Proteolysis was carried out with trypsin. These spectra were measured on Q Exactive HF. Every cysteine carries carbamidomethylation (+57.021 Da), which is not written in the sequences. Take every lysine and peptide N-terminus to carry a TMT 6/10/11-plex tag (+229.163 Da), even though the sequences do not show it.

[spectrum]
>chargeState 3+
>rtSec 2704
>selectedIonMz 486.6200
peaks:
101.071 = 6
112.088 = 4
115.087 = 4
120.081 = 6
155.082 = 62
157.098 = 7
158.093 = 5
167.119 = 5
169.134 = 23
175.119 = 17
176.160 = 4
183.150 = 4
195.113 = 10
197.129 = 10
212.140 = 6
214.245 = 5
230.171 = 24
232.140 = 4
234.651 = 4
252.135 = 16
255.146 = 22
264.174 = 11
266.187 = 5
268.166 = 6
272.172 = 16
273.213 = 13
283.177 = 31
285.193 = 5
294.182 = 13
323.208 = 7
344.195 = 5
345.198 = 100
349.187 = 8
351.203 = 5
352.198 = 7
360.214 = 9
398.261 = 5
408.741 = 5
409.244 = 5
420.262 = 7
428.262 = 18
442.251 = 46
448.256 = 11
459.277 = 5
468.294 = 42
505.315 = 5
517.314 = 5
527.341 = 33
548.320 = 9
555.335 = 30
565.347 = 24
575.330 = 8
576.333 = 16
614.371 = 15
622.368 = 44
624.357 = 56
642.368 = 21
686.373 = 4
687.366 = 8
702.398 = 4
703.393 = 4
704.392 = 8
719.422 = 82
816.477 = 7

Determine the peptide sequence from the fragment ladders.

The precursor m/z of 486.6200 at charge 3+ translates to a neutral mass of 1456.838 Da.

The y series goes from the C-terminus, and its starting value is water plus a proton (19.018):
y1 175.119: +156.101 = R
y2 272.172: +97.053 = P
y4 468.294: +196.122 = possibly P + V (order not shown)
y5 565.347: +97.053 = P
y6 622.368: +57.021 = G
y7 719.422: +97.054 = P
y8 816.477: +97.055 = P
Subtract the last y ion from the whole peptide (MH+): 641.37 = an unread stretch

Take a proton (1.007) as the start and read the b series from the N-terminus:
b1 345.198: +344.191 = D with the terminal +229.16
b2 442.251: +97.053 = P
b3 555.335: +113.084 = L/I
b4 642.368: +87.033 = S

Result: DPLSPPGP{196.122}PR, incomplete where a mass is shown. L = Leu or Ile.

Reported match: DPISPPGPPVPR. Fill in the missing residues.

196.122 = PV (calculated 196.121)
Whole peptide: calculated 1456.824 Da, measured 1456.838.

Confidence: probable
Assignments:
112.088 Imm-R-NH3
155.082 internal-PG
158.093 y1-NH3
167.119 internal-PP-CO
169.134 internal-PV-CO
175.119 y1
195.113 internal-PP
197.129 internal-PV
230.171 cleaved tag
234.651 y4^2
252.135 internal-PPG
255.146 y2-NH3
272.172 y2
283.177 y5^2
294.182 internal-PPV
345.198 b1
349.187 internal-PPGP
351.203 internal-GPPV
360.214 y7^2
408.741 y8^2
442.251 b2
448.256 internal-PGPPV
468.294 y4
527.341 a3
548.320 y5-NH3
555.335 b3
565.347 y5
614.371 a4
622.368 y6
624.357 b4-H2O
642.368 b4
702.398 y7-NH3
719.422 y7
816.477 y8